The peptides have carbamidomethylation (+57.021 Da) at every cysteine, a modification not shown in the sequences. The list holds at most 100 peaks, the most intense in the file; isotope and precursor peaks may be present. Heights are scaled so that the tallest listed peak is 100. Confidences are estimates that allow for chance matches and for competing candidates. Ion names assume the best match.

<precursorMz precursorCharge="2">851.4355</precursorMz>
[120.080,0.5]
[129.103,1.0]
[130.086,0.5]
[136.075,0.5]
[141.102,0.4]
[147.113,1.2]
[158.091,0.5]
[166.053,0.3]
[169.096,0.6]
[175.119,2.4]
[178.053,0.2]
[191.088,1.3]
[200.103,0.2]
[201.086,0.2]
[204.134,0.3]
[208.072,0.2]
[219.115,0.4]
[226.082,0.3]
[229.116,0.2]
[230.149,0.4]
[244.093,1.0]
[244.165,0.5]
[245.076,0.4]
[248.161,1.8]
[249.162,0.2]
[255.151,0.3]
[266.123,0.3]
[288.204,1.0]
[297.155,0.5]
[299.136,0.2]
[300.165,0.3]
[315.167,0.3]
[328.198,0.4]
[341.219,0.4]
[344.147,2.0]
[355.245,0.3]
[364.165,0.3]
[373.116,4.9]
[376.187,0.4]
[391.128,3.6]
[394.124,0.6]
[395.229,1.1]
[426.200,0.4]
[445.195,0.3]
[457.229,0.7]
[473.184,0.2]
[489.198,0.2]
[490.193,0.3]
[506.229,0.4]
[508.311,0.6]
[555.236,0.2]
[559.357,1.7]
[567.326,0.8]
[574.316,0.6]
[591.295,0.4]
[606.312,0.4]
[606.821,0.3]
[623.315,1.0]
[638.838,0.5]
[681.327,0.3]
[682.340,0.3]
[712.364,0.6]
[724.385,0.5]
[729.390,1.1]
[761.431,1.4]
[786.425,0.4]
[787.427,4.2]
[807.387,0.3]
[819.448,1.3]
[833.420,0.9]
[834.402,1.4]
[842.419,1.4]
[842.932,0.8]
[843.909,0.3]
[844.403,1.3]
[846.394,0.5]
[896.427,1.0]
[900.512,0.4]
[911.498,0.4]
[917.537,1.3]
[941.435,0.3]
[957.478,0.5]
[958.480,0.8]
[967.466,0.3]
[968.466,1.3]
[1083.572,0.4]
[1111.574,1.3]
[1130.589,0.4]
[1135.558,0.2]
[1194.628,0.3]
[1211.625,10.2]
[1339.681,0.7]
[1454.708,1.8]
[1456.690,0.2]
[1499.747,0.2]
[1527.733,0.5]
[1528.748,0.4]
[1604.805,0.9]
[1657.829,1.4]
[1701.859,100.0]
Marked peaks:
147.113 → y1 +K
248.161 → y2 +T
591.295 → y5 +LDD
1135.558 → y11
355.245 → b3 +VVR
567.326 → b5 +PD
911.498 → b9
1111.574 → b11 +AE
1339.681 → b13 +LD
1454.708 → b14 +D
129.103 → y1-H2O
130.086 → y1-NH3
230.149 → y2-H2O
1083.572 → a11
842.419 → precursor-H2O++
842.932 → precursor-NH3++
1701.859 → precursor
249.162 → y2 M+1
Shortlist:
1) VVRPDGSTVAELDDTK 60%
Measured neutral mass: 1700.856 Da

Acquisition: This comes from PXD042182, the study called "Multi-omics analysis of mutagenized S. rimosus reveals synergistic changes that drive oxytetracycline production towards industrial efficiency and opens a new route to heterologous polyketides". Species sampled: Streptomyces rimosus subsp. rimosus. Experimental condition: material: cells. Digestion enzyme: trypsin. Spectra from Q Exactive HF. Note that fragments of known charge are reported as if singly charged.